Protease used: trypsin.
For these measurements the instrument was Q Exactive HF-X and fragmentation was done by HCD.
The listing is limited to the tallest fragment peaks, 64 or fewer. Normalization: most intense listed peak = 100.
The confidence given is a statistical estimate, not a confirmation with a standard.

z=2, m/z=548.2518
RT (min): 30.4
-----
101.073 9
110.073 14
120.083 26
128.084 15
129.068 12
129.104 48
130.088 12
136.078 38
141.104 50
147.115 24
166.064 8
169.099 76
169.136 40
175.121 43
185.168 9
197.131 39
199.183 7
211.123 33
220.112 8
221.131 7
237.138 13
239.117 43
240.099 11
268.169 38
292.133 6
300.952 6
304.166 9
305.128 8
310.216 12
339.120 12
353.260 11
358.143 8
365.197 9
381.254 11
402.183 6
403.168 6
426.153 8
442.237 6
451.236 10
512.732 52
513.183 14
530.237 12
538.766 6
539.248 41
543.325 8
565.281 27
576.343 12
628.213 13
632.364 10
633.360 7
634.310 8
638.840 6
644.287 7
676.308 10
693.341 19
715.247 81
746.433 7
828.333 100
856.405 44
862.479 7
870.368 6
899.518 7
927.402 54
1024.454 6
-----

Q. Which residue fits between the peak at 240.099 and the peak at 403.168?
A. Gap of 163.069 observed, consistent with residue mass 163.063 for tyrosine (Y).

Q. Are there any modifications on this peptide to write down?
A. Yes - cyclisation to pyroglutamate on the N-terminus.

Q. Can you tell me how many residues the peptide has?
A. 8 residues long.

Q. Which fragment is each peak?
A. [(175.121, "y1 +R"), (304.166, "y2 +E"), (451.236, "y3 +F"), (565.281, "y4 +N"), (693.341, "y5 +Q"), (856.405, "y6 +Y"), (240.099, "b2 +[Gln->pyro-Glu]-QQ"), (403.168, "b3 +Y"), (676.308, "y5-NH3"), (539.248, "parent-H2O^2"), (101.073, "imm(Q)"), (120.083, "imm(F)"), (136.078, "imm(Y)")]

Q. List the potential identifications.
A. [Gln->pyro-Glu]-QQYQNFER
ID confidence: 99%
Could also be: none in contention

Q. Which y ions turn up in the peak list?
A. y1, y2, y3, y4, y5 and y6.